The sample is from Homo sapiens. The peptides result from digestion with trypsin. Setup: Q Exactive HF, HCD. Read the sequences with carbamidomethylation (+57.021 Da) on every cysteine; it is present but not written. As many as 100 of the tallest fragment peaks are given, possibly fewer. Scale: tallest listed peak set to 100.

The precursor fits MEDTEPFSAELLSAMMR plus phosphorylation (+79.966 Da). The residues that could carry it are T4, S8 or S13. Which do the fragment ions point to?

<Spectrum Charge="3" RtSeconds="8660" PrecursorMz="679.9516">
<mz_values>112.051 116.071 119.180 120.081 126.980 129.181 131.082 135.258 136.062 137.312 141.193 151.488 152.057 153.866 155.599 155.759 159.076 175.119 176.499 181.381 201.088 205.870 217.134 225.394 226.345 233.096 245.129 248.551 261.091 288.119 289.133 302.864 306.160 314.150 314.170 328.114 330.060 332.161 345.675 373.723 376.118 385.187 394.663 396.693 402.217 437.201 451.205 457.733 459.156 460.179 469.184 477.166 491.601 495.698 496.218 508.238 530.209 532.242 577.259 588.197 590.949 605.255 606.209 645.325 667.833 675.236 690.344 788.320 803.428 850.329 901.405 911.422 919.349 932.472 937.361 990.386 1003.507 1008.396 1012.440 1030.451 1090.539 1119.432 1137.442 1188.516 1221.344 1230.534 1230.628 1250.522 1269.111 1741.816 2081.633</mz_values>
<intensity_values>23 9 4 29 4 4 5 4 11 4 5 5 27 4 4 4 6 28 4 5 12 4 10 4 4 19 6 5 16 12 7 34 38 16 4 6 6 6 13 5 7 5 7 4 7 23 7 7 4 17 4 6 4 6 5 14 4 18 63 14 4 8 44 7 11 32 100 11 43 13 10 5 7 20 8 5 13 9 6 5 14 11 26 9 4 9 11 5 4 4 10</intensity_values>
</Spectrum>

The ions y5 at 675.236, y6 at 788.320 and b10 at 1137.442 fit S13 and not S8. Ion evidence (b5 at 606.209, y5 at 675.236 and b10 at 1137.442) fits S13, not T4. The peptide is MEDTEPFSAELLS[Phospho]AMMR; the site is S13.

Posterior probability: 0.99
Peaks accounted for:
| m/z | ion |
|---|---|
| 120.08 | immonium F |
| 131.08 | int. SA-CO |
| 159.08 | int. SA |
| 175.12 | y1 |
| 201.09 | int. AE |
| 217.13 | int. PF-CO |
| 233.10 | a2 |
| 245.13 | int. PF |
| 261.09 | b2 |
| 288.12 | int. SAE |
| 289.13 | y2-NH3 |
| 306.16 | y2 |
| 314.15 | int. PFS-H2O |
| 314.17 | int. AEL |
| 332.16 | int. PFS |
| 345.68 | y6-H3PO4++ |
| 376.12 | b3 |
| 394.66 | y6++ |
| 402.22 | y7-H3PO4++ |
| 437.20 | y3 |
| 451.21 | y7++ |
| 459.16 | b4-H2O |
| 477.17 | b4 |
| 508.24 | y4 |
| 532.24 | int. PFSAE |
| 577.26 | y5-H3PO4 |
| 588.20 | b5-H2O |
| 606.21 | b5 |
| 645.33 | int. PFSAEL |
| 667.83 | y12-H3PO4++ |
| 675.24 | y5 |
| 690.34 | y6-H3PO4 |
| 788.32 | y6 |
| 803.43 | y7-H3PO4 |
| 850.33 | b7 |
| 901.41 | y7 |
| 919.35 | b8-H2O |
| 932.47 | y8-H3PO4 |
| 937.36 | b8 |
| 990.39 | b9-H2O |
| 1003.51 | y9-H3PO4 |
| 1008.40 | b9 |
| 1012.44 | y8-H2O |
| 1030.45 | y8 |
| 1090.54 | y10-H3PO4 |
| 1119.43 | b10-H2O |
| 1137.44 | b10 |
| 1188.52 | y10 |
| 1250.52 | b11 |